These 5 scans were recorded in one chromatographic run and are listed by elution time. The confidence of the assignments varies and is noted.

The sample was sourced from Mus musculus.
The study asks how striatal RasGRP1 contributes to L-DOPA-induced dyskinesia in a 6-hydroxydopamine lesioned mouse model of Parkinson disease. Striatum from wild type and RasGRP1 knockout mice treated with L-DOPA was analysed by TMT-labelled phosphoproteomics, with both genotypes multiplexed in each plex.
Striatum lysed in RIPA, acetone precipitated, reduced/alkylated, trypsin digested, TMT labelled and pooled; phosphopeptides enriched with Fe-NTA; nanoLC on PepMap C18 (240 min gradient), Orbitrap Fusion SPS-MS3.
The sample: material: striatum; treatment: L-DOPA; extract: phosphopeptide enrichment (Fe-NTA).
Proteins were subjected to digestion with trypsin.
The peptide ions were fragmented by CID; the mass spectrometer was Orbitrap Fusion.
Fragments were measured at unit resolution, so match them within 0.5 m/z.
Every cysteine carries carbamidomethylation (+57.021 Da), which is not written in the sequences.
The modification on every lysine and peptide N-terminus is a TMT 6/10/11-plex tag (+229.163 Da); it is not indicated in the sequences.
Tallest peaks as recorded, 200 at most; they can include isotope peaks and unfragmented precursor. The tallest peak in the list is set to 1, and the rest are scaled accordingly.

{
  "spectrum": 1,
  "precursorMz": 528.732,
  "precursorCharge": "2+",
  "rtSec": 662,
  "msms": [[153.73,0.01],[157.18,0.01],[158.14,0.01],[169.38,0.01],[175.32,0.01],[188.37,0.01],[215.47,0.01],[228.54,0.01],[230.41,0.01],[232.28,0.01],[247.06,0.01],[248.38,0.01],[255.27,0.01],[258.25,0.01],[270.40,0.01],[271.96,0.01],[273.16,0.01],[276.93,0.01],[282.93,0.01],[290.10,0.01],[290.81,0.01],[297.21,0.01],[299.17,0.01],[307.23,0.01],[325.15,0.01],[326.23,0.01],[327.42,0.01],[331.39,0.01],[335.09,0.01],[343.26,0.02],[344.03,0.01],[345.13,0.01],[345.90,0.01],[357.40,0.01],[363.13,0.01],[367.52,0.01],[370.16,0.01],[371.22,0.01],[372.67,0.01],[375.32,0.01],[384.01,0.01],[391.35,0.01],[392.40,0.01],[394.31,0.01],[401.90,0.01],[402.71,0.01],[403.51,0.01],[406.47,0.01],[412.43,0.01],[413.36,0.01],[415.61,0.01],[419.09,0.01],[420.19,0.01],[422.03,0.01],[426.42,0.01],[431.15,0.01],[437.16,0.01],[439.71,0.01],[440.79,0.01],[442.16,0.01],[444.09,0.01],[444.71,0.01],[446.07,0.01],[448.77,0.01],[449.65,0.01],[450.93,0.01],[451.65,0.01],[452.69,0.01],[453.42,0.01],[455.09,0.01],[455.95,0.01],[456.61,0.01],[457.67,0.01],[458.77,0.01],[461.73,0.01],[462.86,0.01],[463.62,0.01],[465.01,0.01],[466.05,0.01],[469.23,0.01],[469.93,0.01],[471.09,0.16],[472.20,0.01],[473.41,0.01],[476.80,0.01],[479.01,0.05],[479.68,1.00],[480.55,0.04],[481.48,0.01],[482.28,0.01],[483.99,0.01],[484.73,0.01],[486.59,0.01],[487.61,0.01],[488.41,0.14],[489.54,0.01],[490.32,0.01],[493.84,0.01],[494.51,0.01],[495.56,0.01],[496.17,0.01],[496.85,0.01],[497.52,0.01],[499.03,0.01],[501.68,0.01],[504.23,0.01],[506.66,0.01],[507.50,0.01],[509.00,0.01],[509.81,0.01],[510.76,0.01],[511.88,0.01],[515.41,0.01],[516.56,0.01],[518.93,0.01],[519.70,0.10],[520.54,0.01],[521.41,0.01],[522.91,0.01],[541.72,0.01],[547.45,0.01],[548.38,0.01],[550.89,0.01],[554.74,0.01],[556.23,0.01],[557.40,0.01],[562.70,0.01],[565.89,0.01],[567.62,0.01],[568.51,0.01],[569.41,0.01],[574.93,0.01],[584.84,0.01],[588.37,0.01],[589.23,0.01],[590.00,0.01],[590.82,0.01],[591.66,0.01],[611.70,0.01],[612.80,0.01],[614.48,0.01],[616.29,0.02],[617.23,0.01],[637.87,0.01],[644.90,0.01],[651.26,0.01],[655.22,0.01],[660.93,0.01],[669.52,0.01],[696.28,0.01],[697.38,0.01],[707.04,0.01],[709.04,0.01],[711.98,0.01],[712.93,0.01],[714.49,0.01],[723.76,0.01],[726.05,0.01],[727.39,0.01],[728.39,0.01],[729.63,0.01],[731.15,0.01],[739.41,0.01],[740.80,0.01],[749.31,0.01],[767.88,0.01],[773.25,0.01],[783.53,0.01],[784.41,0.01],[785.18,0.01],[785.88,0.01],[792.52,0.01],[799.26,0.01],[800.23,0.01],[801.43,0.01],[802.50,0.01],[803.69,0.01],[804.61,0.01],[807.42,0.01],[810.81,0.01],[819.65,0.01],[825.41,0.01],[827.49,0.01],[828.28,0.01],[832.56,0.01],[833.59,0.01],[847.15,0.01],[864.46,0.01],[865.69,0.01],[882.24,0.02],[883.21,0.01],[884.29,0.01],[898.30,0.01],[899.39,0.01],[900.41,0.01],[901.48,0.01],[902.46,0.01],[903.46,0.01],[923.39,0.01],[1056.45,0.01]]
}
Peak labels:
mz,ion
488.41,y(4)
471.09,b(3)-H3PO4
479.68,parent-H3PO4^2
519.70,parent-H2O^2
472.20,b(3)-H3PO4+i
489.54,y(4)+i
Call: DGS[Phospho]PTDR
Probability correct: 95%
Modified residues: phosphorylation on S3 | Theoretical neutral mass: 1055.4488 Da | Matched intensity: 74% | Measured neutral mass: 1055.449 Da | Order not shown by the fragments: D1-S3, P4-R7

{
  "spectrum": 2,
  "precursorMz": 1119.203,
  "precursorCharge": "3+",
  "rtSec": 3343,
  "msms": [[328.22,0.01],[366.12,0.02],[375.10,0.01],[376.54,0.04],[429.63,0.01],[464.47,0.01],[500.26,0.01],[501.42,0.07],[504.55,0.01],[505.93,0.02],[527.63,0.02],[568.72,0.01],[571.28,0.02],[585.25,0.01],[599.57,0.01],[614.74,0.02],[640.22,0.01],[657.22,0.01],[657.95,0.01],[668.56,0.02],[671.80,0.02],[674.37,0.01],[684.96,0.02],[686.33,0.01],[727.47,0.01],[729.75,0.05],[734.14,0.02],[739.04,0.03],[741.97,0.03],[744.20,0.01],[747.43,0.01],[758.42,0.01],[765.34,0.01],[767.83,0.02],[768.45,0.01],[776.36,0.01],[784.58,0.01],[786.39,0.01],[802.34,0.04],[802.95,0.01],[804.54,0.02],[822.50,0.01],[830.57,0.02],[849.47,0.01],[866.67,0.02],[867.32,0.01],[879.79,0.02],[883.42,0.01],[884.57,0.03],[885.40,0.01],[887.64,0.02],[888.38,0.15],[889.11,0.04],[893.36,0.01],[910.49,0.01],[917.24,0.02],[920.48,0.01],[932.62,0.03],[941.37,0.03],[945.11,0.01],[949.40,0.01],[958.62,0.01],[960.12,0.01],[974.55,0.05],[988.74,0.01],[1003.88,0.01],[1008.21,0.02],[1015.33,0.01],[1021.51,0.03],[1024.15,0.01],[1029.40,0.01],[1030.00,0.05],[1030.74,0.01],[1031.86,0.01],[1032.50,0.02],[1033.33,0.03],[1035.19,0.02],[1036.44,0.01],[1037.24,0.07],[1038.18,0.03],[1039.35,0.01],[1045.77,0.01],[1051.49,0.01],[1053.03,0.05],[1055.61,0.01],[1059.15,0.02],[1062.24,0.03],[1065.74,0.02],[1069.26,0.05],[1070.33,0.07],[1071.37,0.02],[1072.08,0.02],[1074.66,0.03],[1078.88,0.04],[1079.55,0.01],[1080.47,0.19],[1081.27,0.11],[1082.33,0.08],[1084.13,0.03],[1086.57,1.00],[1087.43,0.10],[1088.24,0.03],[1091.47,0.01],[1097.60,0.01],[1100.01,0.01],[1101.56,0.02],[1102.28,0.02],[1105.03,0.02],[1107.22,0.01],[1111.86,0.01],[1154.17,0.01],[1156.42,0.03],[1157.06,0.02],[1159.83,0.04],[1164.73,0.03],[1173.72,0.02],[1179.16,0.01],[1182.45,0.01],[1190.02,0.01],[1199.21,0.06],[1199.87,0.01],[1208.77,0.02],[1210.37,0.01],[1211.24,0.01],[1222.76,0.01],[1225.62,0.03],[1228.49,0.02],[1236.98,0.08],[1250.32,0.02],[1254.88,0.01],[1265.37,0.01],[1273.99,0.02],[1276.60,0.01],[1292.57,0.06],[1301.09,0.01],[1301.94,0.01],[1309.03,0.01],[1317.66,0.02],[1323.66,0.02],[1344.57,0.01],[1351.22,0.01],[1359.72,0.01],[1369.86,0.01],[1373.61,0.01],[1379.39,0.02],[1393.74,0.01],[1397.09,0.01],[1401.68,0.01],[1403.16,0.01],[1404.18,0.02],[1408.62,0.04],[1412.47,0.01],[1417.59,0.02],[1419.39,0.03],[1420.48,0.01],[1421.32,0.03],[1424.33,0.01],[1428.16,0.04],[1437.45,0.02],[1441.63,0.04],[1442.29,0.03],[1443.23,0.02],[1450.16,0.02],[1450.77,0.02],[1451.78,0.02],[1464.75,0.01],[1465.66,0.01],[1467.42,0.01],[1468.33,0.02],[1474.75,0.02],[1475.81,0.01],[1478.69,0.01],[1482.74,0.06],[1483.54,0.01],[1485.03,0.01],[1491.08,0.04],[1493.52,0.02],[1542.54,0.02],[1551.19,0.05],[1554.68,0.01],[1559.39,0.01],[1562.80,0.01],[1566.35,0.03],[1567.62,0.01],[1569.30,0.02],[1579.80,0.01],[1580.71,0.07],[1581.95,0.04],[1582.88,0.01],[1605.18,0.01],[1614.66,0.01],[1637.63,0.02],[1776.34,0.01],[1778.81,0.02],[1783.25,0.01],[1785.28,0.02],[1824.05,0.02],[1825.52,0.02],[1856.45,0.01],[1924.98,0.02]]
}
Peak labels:
mz,ion
1032.50,y(9)
739.04,y(11)^2 +SK
888.38,y(15)^2
974.55,y(17)^2 +GD
1159.83,y(21)^2
1428.16,y(26)^2
501.42,b(2) +RD
884.57,b(5) +SS[Phospho]E
941.37,b(6) +G
1408.62,b(11)
1580.71,b(13) +GD
1379.39,y(26)-H3PO4^2
1021.51,b(7)-NH3
1482.74,b(13)-H3PO4
741.97,b(13)-H3PO4^2
1441.63,b(27)-H3PO4^2
1086.57,parent-H3PO4^3
885.40,b(5)+i
Call: RDSS[Phospho]EGPPGSEGDGGGQSKPSSGGGVDK
Probability correct: 45%
Not ruled out: RDS[Phospho]SEGPPGSEGDGGGQSKPSSGGGVDK (35%); RDSSEGPPGS[Phospho]EGDGGGQSKPSSGGGVDK (5%)
The doubt is over which residue is modified.
Measured neutral mass: 3354.587 Da

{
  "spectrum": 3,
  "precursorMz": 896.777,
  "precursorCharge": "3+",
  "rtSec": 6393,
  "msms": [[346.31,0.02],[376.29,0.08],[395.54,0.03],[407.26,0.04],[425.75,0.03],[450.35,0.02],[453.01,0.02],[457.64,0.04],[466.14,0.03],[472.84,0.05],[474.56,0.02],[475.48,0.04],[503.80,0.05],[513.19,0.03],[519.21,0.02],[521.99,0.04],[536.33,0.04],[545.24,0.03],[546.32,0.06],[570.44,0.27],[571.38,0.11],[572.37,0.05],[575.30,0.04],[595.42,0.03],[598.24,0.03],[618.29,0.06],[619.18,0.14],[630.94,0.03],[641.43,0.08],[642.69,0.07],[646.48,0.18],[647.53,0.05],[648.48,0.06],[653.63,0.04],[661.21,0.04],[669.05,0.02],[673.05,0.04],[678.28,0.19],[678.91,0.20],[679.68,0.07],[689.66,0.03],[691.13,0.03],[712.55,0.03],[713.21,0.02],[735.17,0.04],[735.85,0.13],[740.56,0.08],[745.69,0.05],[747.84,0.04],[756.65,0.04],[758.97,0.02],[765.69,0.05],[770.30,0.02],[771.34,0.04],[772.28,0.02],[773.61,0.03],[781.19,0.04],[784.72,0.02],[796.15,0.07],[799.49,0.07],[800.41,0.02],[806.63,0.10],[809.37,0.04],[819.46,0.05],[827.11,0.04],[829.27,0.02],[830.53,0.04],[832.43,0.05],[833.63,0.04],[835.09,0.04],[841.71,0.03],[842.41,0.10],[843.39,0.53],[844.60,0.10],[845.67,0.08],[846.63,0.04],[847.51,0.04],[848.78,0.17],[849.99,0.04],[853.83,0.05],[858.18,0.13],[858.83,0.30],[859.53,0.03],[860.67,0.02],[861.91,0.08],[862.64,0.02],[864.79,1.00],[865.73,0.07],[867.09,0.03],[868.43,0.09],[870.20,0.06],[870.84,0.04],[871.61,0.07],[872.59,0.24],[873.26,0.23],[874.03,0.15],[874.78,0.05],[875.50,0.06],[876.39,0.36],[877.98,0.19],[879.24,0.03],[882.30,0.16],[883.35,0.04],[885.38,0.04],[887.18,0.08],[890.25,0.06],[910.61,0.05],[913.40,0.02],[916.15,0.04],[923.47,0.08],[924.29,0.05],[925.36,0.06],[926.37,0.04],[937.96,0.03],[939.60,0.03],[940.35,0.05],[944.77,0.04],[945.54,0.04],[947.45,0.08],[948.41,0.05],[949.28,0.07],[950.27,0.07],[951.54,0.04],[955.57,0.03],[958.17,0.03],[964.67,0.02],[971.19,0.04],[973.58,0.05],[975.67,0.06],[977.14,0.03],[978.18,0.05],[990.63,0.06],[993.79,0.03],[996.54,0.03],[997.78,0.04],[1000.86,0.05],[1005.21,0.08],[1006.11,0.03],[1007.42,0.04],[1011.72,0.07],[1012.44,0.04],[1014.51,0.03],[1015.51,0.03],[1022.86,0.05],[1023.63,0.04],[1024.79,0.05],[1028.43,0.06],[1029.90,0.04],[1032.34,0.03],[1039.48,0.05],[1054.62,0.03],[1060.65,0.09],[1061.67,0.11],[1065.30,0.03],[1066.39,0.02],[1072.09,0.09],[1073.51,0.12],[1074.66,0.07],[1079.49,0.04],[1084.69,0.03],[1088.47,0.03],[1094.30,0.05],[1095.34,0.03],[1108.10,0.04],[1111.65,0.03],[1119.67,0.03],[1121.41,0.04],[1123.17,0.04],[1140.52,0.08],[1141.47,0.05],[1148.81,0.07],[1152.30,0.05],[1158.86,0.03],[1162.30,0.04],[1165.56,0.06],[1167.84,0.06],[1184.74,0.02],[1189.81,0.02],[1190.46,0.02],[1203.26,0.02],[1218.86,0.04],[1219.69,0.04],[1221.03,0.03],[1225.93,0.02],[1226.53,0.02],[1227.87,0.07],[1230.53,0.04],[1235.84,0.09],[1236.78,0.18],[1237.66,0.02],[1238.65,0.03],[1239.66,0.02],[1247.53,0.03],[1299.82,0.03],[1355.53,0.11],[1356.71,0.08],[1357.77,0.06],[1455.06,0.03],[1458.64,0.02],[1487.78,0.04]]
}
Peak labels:
mz,ion
376.29,y(1) +K
570.44,y(3) +PP
641.43,y(4) +A
740.56,y(5) +V
1235.84,y(10)
1355.53,b(10)-H3PO4
678.28,b(10)-H3PO4^2
868.43,b(14)-H3PO4^2
571.38,y(3)+i
1356.71,b(10)-H3PO4+i
Call: IM[Oxidation]APPERDMS[Phospho]PPEGDVAPPK
Probability correct: 60%
Not ruled out: IMAPPERDM[Oxidation]S[Phospho]PPEGDVAPPK (30%)
The doubt is over which residue is modified.
Measured neutral mass: 2687.309 Da

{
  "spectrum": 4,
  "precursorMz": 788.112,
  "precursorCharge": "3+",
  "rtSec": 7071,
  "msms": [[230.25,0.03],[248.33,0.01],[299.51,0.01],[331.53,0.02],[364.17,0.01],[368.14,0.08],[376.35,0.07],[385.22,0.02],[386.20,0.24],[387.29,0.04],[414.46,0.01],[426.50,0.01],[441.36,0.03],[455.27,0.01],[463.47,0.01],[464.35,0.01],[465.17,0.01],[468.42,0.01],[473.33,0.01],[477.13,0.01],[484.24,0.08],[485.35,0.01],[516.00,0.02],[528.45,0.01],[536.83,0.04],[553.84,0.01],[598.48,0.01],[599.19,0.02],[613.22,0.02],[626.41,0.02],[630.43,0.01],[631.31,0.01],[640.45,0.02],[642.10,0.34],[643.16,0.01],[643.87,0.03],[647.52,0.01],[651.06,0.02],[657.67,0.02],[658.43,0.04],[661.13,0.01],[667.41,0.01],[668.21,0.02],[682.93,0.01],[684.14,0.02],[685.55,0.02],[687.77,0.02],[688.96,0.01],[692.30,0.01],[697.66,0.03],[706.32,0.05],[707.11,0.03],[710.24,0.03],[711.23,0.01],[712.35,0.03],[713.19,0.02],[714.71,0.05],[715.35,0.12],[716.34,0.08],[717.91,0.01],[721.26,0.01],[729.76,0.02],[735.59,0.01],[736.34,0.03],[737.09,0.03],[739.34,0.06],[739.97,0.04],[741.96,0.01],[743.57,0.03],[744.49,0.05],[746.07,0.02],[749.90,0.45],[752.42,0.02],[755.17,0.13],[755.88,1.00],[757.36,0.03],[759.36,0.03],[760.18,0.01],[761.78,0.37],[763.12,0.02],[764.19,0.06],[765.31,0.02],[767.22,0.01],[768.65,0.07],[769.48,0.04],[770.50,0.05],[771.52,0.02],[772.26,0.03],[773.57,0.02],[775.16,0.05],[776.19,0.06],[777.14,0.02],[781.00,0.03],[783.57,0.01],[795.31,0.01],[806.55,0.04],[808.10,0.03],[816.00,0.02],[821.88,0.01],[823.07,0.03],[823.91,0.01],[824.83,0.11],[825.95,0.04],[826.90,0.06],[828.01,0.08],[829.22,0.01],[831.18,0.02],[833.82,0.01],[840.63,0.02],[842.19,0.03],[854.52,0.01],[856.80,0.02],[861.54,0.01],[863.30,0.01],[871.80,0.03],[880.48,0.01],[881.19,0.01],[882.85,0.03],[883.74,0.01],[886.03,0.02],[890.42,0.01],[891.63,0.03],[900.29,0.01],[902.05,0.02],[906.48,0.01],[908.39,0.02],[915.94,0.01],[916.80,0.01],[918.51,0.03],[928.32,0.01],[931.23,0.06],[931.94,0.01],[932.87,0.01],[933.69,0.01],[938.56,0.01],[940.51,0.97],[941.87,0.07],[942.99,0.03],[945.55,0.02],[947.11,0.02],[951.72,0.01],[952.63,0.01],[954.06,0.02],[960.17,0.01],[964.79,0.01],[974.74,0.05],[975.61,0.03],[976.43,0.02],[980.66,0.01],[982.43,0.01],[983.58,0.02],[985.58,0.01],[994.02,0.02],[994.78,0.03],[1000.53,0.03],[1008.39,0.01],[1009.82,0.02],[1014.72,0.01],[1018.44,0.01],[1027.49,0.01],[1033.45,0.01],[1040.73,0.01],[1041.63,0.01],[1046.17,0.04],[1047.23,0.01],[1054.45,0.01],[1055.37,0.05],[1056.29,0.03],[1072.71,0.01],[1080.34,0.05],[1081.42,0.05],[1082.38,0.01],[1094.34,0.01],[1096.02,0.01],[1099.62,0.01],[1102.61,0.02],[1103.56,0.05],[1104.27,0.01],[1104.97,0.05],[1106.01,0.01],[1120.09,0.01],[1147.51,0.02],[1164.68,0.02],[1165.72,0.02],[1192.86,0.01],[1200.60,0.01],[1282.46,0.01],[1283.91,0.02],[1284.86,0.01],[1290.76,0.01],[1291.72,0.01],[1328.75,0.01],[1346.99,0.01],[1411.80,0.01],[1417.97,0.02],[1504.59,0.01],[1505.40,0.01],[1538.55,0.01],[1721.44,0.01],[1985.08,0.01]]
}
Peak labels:
mz,ion
376.35,y(1) +K
715.35,y(4) +PLE
642.10,y(7)^2 +PIK
770.50,y(9)^2 +QE
891.63,y(11)^2 +EI
940.51,y(12)^2 +P
484.24,b(2) +SS[Phospho]
710.24,b(4) +PE
824.83,b(10)^2
994.02,b(13)^2 +PLE
761.78,y(9)-H2O^2
974.74,y(13)-H3PO4^2
386.20,b(2)-H3PO4
755.88,parent-H3PO4^3
387.29,b(2)-H3PO4+i
485.35,b(2)+i
711.23,b(4)+i
Call: SS[Phospho]PEIQEPIKPLEK
Probability correct: 85%
Not ruled out: S[Phospho]SPEIQEPIKPLEK (15%)
The doubt is over which residue is modified.
Modified residues: phosphorylation on S2 | Theoretical neutral mass: 2361.3165 Da | Matched intensity: 44% | Measured neutral mass: 2361.314 Da | Order not shown by the fragments: S1-S2, Q6-E7, P8-K10, P11-E13

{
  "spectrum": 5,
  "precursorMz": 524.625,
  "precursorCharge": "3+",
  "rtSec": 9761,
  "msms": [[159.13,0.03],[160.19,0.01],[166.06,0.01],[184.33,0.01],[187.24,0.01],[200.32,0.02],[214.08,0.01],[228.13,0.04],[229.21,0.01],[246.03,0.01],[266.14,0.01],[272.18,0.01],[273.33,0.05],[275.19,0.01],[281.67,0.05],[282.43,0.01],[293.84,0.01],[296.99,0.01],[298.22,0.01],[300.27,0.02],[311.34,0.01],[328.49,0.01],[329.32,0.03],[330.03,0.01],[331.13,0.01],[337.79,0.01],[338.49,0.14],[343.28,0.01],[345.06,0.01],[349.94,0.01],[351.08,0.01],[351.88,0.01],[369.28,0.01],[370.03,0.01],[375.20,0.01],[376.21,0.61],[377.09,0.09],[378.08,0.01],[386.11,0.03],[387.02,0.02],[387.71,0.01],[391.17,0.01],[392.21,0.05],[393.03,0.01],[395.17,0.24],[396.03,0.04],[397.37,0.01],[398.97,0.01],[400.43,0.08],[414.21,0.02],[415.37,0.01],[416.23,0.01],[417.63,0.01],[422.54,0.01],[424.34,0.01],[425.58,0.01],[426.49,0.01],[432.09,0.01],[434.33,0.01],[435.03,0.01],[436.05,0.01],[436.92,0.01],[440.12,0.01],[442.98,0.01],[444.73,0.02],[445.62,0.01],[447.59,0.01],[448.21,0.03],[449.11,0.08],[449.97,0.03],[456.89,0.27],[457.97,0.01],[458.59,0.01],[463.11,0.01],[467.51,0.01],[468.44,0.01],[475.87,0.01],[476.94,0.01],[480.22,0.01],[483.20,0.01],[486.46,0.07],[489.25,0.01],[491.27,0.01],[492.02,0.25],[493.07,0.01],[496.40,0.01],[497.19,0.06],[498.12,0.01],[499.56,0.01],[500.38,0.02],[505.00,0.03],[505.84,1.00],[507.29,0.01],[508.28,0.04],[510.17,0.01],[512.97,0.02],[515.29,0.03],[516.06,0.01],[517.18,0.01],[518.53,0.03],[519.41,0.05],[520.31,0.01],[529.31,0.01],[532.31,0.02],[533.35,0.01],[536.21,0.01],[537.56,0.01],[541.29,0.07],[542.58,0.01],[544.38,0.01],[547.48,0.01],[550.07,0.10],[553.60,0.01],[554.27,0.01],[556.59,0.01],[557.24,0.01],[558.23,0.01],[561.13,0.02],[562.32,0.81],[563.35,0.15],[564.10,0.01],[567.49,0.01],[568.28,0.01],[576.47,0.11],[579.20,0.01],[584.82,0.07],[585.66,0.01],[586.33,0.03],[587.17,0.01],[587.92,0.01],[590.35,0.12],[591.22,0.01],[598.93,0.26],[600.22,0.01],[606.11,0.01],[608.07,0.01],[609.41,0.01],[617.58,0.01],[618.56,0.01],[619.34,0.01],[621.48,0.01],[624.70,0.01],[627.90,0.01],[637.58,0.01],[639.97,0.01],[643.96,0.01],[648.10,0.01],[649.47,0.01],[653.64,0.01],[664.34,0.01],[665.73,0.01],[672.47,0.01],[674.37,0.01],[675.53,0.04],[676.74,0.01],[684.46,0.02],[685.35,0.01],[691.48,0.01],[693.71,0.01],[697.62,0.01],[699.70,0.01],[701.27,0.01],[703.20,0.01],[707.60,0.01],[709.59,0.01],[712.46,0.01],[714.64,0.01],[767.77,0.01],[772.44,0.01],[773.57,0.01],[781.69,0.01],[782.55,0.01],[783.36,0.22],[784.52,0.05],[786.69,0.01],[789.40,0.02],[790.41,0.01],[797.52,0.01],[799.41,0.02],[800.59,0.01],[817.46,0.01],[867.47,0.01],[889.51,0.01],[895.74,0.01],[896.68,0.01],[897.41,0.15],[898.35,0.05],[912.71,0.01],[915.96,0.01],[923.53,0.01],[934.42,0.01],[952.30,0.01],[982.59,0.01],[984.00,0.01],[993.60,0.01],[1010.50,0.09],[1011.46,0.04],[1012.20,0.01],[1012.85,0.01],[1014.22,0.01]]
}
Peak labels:
mz,ion
562.32,y(2) +WK
281.67,y(2)^2
675.53,y(3) +L
338.49,y(3)^2
789.40,y(4) +N
395.17,y(4)^2
584.82,y(7)^2 +S[Phospho]LV
783.36,b(5)
392.21,b(5)^2
897.41,b(6) +N
449.11,b(6)^2
1010.50,b(7) +L
505.84,b(7)^2
598.93,b(8)^2 +W
586.33,b(4)-H3PO4
799.41,b(6)-H3PO4
400.43,b(6)-H3PO4^2
456.89,b(7)-H3PO4^2
550.07,b(8)-H3PO4^2
376.21,y(1) or a(2)
492.02,parent-H3PO4^3
159.13,imm W
563.35,y(2)+i
587.17,b(4)-H3PO4+i
784.52,b(5)+i
790.41,y(4)+i
800.59,b(6)-H3PO4+i
898.35,b(6)+i
1011.46,b(7)+i
Call: SSS[Phospho]LVNLWK
Probability correct: 75%
Not ruled out: SS[Phospho]SLVNLWK (20%); S[Phospho]SSLVNLWK (5%)
The doubt is over which residue is modified.
Measured neutral mass: 1570.853 Da